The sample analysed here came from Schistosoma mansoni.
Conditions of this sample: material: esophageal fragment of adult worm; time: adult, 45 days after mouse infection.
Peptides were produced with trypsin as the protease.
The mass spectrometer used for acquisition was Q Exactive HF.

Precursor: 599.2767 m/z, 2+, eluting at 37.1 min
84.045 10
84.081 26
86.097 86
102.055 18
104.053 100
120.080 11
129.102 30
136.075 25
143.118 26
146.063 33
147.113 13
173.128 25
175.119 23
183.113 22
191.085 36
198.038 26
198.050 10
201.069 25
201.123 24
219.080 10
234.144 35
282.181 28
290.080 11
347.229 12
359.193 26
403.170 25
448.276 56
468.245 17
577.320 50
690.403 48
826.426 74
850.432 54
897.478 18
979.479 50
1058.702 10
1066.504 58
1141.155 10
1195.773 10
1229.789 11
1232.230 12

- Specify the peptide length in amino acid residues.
  It contains 10 residues.

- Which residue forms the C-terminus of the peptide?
  Lysine [K].

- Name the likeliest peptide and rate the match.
  MSEC[+57.0215]IETLSK
Match confidence: high

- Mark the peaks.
  84.045 -> E-H2O immonium | 84.081 -> K-NH3 immonium | 86.097 -> L/I immonium | 102.055 -> E immonium | 104.053 -> M immonium | 129.102 -> y1-H2O | 147.113 -> y1 | 173.128 -> internal-LS-CO | 183.113 -> internal-LS-H2O | 191.085 -> a2 | 201.069 -> b2-H2O | 201.123 -> internal-LS | 219.080 -> b2 | 234.144 -> y2 | 290.080 -> internal-EC[+57.0215] | 347.229 -> y3 | 448.276 -> y4 | 577.320 -> y5 | 690.403 -> y6 | 850.432 -> y7 | 979.479 -> y8 | 1066.504 -> y9

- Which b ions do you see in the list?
  b2.

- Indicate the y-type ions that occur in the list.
  y1, y2, y3, y4, y5, y6, y7, y8 and y9.

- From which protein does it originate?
  Putative prefoldin subunit 2 (G4VFN5), residues 88 to 97 (other genes whose proteins hold it: 1).